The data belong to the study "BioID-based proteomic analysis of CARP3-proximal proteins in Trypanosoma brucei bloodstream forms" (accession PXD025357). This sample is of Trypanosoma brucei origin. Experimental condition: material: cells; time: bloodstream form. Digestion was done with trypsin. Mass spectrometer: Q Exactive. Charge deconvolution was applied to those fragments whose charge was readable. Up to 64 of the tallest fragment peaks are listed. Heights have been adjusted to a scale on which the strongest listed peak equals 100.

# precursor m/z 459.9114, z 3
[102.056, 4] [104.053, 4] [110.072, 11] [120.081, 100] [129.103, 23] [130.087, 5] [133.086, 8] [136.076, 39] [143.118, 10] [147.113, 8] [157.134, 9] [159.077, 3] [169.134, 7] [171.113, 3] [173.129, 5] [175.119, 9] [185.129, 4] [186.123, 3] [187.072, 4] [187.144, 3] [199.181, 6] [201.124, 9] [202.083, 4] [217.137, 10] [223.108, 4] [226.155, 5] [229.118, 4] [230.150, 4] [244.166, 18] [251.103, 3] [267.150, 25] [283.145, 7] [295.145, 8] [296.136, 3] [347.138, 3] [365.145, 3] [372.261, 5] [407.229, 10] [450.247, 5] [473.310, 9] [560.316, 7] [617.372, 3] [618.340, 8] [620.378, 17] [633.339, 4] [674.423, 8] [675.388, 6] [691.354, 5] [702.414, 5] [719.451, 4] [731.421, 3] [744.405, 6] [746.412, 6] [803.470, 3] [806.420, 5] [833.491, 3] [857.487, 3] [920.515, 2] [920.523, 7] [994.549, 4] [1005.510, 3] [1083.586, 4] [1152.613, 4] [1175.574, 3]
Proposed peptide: FFYSNVFTKPK
ID confidence: 99%
Calculated mass: 1376.7129 Da | Precursor error: -0.4 ppm | Bonds covered: 9 of 10 | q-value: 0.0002 | Organism: Trypanosoma brucei | Observed mass: 1376.712 Da | Stretches of unproven order: none
Peak labels: 120.08 (immonium F), 129.10 (y1-H2O), 130.09 (y1-NH3), 136.08 (immonium Y), 147.11 (y1), 202.08 (SN internal), 223.11 (YS-CO internal), 226.16 (y2-H2O), 230.15 (TK internal), 244.17 (y2), 251.10 (YS internal), 267.15 (a2), 295.15 (b2), 347.14 (YSN-H2O internal), 365.15 (YSN internal), 372.26 (y3), 473.31 (y4), 620.38 (y5), 702.41 (y6-NH3), 719.45 (y6), 833.49 (y7), 920.52 (y8), 1083.59 (y9)